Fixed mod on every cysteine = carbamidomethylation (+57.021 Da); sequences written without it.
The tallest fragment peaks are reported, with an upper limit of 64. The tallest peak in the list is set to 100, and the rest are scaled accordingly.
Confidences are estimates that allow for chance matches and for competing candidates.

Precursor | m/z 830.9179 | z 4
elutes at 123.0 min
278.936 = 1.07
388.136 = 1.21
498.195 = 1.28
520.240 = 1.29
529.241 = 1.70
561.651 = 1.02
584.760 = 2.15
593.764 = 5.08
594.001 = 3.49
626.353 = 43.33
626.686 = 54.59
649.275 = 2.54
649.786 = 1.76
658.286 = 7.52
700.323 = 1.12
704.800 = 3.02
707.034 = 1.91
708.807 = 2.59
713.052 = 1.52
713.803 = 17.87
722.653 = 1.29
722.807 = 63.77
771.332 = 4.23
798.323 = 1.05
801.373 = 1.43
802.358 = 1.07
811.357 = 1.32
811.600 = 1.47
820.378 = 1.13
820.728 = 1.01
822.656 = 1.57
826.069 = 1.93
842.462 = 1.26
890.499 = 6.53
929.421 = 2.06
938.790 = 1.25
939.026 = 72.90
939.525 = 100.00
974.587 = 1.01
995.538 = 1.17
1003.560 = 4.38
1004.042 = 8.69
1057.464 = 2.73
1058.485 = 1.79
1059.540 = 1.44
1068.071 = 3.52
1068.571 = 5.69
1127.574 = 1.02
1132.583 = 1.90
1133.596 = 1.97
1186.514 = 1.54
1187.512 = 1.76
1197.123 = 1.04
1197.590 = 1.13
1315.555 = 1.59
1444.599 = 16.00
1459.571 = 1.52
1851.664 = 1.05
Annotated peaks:
939.525 → y17++ M+1
939.026 → y17++
722.807 → b17++
626.686 → y17+++ M+1
626.353 → y17+++
713.803 → b17-H2O++
1444.599 → b17+
658.286 → b16++
890.499 → y16++
1068.571 → y19++ M+1
593.764 → b15++
1003.560 → y18++
771.332 → b18++
1068.071 → y19++
594.001 → y16+++
1057.464 → b14+
649.275 → b16-H2O++
584.760 → b15-H2O++
929.421 → b12+
1132.583 → y20++
1187.512 → b15+ M+1
529.241 → b7+
1315.555 → b16+
1186.514 → b15+
1059.540 → y19-NH3++
801.373 → b11+
811.357 → b19-NH3++
520.240 → b14-H2O++
388.136 → int EEE
700.323 → b10+
561.651 → y15+++
Match: RGGGGSGGGGTQGAEEEPPPPLQAVLVADSFNRR
Estimated probability: 90%
Calculated mass: 3319.6294 Da; Error: +3.9 ppm; Intensity explained: 90%; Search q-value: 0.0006; Source protein: Translation initiation factor eIF2B subunit epsilon (Eif2b5, Q8CHW4); Residues: 18-51; Species: Mus musculus; Measured neutral mass: 3319.642 Da

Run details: Sample from Mus musculus. The sample: run type: fraction series; strain: C57BL/6; material: cerebellum; extract: synaptosome fraction; treatment: DSSO cross-linking; fraction: SCX fraction 18. The peptides come from proteins digested with trypsin. The instrument in this experiment was LTQ Orbitrap Elite; ions were fragmented by CID.